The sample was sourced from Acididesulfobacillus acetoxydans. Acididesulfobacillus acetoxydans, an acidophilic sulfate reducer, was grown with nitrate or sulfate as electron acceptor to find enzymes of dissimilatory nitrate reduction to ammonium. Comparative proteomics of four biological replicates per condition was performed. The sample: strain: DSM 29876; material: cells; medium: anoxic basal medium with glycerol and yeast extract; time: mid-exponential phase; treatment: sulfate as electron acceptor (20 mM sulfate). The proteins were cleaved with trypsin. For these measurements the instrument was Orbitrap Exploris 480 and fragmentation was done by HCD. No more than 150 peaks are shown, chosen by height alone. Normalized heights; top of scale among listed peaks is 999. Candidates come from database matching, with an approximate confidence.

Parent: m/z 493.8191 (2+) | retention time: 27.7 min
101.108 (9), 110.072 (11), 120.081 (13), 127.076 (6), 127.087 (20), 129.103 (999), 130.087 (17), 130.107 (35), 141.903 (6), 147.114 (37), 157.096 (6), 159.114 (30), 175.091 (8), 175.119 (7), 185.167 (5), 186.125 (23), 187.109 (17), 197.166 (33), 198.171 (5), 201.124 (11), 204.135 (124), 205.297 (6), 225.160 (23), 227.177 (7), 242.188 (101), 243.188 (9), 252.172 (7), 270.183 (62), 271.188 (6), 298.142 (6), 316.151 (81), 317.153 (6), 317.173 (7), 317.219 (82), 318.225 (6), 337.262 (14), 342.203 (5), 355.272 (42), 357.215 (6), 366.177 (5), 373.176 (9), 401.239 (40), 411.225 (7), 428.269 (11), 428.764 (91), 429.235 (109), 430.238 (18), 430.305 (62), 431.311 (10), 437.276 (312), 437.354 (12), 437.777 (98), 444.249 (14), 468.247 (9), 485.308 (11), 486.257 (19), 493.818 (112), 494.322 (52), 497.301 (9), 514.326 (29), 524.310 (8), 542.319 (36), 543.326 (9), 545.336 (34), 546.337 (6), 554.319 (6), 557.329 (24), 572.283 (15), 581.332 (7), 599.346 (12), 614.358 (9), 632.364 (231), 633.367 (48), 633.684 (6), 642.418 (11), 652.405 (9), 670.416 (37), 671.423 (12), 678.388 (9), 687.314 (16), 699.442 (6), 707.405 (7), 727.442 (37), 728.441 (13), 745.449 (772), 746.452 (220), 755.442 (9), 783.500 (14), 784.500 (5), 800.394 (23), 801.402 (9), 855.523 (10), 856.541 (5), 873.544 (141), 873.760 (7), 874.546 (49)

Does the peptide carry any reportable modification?
No reportable modification.

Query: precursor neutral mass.
It comes to 985.624 Da, via (m/z − 1.00728) × 2.

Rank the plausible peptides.
- IKLSDLLGK | 99%

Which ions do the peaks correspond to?
y1+ 147.114
y2+ 204.135
y3+ 317.219
y4+ 430.305
y5+ 545.336
y6+ 632.364
y7+ 745.449
y8+ 873.544
y8++ 437.276
b2+ 242.188
b3+ 355.272
b5+ 557.329
b6+ 670.416
b7+ 783.500
y1-H2O+ 129.103
y1-NH3+ 130.087
y2-H2O+ 186.125
y2-NH3+ 187.109
y6-H2O+ 614.358
y7-H2O+ 727.442
y8-H2O++ 428.269
y8-NH3++ 428.764
b2-NH3+ 225.160
b3-H2O+ 337.262
b6-H2O+ 652.405
a6+ 642.418
precursor-NH3++ 485.308
precursor++ 493.818
internal-LS 201.124
internal-LL 227.177
internal-LSD-H2O 298.142
internal-LSD 316.151
internal-DLL 342.203
internal-LSDL 429.235
internal-KLSD 444.249
imm(K) 101.108
y1-H2O+ M+1 130.107
internal-LSD M+1 317.153
y3+ M+1 318.225
internal-LSDL M+1 430.238
y4+ M+1 431.311
y8++ M+1 437.777
precursor++ M+1 494.322
y5+ M+1 546.337
y6+ M+1 633.367
b6+ M+1 671.423
y7-H2O+ M+1 728.441
y7+ M+1 746.452
b7+ M+1 784.500
y8+ M+1 874.546